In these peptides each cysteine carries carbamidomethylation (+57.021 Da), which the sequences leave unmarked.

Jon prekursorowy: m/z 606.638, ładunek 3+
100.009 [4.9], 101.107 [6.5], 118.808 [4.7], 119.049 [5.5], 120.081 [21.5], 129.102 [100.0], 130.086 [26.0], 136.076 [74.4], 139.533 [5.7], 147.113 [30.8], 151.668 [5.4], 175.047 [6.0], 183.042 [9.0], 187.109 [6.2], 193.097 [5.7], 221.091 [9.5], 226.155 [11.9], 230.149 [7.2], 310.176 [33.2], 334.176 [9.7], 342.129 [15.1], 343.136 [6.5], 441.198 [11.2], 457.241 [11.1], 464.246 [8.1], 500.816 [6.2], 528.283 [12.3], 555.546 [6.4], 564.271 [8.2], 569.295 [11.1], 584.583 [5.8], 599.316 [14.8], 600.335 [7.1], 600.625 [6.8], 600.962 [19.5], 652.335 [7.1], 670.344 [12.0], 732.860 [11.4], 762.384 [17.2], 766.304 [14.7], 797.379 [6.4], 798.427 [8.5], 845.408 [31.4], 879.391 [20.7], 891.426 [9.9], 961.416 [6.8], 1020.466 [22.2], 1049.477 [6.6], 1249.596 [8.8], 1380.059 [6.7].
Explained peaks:
| m/z | ion |
|---|---|
| 147.113 | y1 +K |
| 310.176 | y2 +Y |
| 457.241 | y3 +F |
| 528.283 | y4 +A |
| 599.316 | y5 +A |
| 762.384 | y6 +Y |
| 891.426 | y7 +E |
| 1020.466 | y8 +E |
| 1249.596 | y10 +TK |
| 845.408 | y14^2 |
| 226.155 | b2 +KP |
| 569.295 | b5 +EDV |
| 670.344 | b6 +T |
| 798.427 | b7 +K |
| 464.246 | b8^2 +E |
| 129.102 | y1-H2O |
| 130.086 | y1-NH3 |
| 652.335 | b6-H2O |
| 101.107 | a1 |
| 600.962 | precursor-NH3^3 |
| 230.149 | int(TK) |
| 342.129 | int(PED) |
| 441.198 | int(PEDV) |
| 120.081 | Imm-F |
| 136.076 | Imm-Y |
Ranking:
#1 KPEDVTKEEYAAFYK, probability 99%
Monoisotopic mass: 1816.8883 Da; Intensity explained: 73%; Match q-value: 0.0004; Neutral mass: 1816.892 Da

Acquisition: The sample under study is from Physcomitrium patens. Proteins were digested with trypsin. Instrument and fragmentation method: Q Exactive, HCD.